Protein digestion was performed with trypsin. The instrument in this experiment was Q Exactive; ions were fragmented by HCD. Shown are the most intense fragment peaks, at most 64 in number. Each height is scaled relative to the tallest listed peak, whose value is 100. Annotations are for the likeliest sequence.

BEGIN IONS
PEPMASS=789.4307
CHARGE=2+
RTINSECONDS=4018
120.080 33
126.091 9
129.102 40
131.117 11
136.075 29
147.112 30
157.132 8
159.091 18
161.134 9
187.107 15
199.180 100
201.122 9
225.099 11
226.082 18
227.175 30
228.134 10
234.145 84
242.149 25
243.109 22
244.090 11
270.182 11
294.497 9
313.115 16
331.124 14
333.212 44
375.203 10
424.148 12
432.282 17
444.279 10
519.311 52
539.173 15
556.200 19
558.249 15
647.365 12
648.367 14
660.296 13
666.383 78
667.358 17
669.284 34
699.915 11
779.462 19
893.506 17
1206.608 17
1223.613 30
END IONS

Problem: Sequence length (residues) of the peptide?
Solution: A total of 14 residues.

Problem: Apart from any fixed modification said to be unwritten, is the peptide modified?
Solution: Negative.

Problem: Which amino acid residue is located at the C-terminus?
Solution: Lysine, symbol K.

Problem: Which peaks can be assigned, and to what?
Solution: [(199.180, "a2"), (234.145, "y2"), (666.383, "y6"), (519.311, "y5"), (333.212, "y3"), (129.102, "y1-H2O"), (120.080, "imm. F"), (1223.613, "y11"), (147.112, "y1"), (227.175, "b2"), (242.149, "internal-LQ"), (243.109, "internal-QN"), (779.462, "y7"), (226.082, "internal-EN-H2O"), (432.282, "y4"), (1206.608, "y11-NH3"), (893.506, "y8"), (313.115, "internal-NSE-H2O"), (187.107, "internal-SV"), (331.124, "internal-NSE"), (648.367, "y6-H2O"), (244.090, "internal-EN"), (375.203, "internal-NIF"), (228.134, "internal-NI")]

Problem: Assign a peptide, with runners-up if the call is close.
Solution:
* LLQNSENIFSVVSK, probability 99%

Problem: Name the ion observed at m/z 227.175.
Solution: That's b2 at m/z 227.175, in other words the first 2 residues (LL), charge 1+.